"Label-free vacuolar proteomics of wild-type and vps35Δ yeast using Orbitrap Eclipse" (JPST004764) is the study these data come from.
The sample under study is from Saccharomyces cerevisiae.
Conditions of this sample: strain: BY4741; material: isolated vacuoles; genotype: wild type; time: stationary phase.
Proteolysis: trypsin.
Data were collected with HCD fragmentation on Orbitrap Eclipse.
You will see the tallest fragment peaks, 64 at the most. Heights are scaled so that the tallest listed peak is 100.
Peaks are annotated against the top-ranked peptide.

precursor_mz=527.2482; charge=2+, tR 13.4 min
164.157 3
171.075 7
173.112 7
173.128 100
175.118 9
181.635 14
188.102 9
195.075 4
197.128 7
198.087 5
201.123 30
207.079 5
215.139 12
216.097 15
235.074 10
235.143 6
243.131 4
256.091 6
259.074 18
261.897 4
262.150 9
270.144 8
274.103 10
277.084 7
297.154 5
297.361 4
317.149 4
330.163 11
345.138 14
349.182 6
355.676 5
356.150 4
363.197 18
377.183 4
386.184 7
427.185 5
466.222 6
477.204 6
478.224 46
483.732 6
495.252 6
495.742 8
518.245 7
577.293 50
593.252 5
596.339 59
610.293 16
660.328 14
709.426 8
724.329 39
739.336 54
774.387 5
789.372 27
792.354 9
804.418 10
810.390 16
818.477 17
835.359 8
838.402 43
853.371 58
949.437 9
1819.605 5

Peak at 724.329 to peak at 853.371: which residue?
For a gap of 129.042, the match is glutamate (E), with residue mass 129.043.

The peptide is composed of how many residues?
Number of residues: 9.

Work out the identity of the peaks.
175.118	y1 +R
262.150	y2 +S
363.197	y3 +T
478.224	y4 +D
577.293	y5 +V
724.329	y6 +M[Oxidation]
853.371	y7 +E
427.185	y7++
483.732	y8++ +L
201.123	b2 +SL
330.163	b3 +E
477.204	b4 +M[Oxidation]
660.328	y6-CH4SO
789.372	y7-CH4SO
835.359	y7-H2O
173.128	a2
518.245	p-H2O++
215.139	int. LE-CO
243.131	int. LE
259.074	int. EM[Oxidation]-H2O
277.084	int. EM[Oxidation]

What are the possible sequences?
SLEM[Oxidation]VDTSR
Confidence in the match: secure, 99%

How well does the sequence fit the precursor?
The theoretical m/z is 527.2477, which gives an error of +1.0 ppm.

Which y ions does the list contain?
y1, y2, y3, y4, y5, y6, y7 and y8.

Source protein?
Vacuolar protein sorting-associated protein 5 (VPS5, Q92331), residues 485 to 493.

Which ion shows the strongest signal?
m/z 173.128: a2, the first 2 residues (SL), charge 1+, minus CO.